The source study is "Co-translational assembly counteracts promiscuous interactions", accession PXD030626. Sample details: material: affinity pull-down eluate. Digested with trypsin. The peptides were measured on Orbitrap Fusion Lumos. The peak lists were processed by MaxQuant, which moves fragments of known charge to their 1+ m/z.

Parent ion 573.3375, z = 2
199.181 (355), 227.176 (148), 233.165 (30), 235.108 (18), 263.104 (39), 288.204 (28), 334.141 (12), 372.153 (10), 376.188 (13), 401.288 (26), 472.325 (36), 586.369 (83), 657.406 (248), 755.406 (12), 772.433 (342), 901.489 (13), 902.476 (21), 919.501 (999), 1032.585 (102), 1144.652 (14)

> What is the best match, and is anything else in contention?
{"LLFDANAILR": "firm, 99%"}

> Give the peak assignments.
| m/z | ion |
|---|---|
| 288.204 | y2 |
| 401.288 | y3 |
| 472.325 | y4 |
| 586.369 | y5 |
| 657.406 | y6 |
| 772.433 | y7 |
| 919.501 | y8 |
| 1032.585 | y9 |
| 227.176 | b2 |
| 755.406 | y7-NH3 |
| 901.489 | y8-H2O |
| 902.476 | y8-NH3 |
| 199.181 | a2 |
| 235.108 | internal-FD-CO |
| 263.104 | internal-FD |
| 334.141 | internal-FDA |
| 372.153 | internal-DANA |
| 376.188 | internal-LFD |

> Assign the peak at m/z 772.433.
m/z 772.433: y7, the last 7 residues (DANAILR), charge 1+.

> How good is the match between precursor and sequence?
With a calculated m/z of 573.3375, the error comes to 0.0 ppm.